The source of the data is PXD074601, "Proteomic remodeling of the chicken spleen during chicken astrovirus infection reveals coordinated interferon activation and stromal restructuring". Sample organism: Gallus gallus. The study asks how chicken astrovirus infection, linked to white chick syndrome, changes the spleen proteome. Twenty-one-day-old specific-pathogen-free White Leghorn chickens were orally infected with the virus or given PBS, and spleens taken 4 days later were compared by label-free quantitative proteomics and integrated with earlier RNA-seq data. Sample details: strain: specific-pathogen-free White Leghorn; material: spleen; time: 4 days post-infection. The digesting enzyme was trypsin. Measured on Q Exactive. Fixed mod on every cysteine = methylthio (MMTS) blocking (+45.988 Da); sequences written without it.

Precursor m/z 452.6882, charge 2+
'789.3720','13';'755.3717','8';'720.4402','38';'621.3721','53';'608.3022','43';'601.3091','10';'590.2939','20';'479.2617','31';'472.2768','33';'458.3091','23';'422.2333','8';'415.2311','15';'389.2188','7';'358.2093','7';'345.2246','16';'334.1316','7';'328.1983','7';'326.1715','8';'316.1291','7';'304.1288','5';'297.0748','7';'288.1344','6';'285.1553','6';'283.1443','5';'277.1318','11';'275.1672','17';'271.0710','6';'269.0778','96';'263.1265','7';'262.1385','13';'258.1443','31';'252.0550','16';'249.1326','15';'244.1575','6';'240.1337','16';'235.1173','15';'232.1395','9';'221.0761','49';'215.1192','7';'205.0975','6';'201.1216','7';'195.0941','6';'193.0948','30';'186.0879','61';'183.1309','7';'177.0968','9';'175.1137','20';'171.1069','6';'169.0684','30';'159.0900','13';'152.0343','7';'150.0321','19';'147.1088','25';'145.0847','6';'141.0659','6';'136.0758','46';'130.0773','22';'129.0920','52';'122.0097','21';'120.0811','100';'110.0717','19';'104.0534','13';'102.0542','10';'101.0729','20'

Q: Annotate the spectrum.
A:
275.17  y2+ +QK
422.23  y3+ +F
479.26  y4+ +G
240.13  y4++
608.30  y5+ +E
755.37  y6+ +F
297.07  b2+ +CF
258.14  y2-NH3+
590.29  y5-H2O+
122.01  a1+
269.08  a2+
102.05  immonium E
120.08  immonium F

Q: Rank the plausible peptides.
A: CFEGFQK (fairly confident)

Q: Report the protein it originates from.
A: S-formylglutathione hydrolase (ESD, A0A8V0XAV4), residues 11 to 17.

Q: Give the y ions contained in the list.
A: y2, y3, y4, y5 and y6.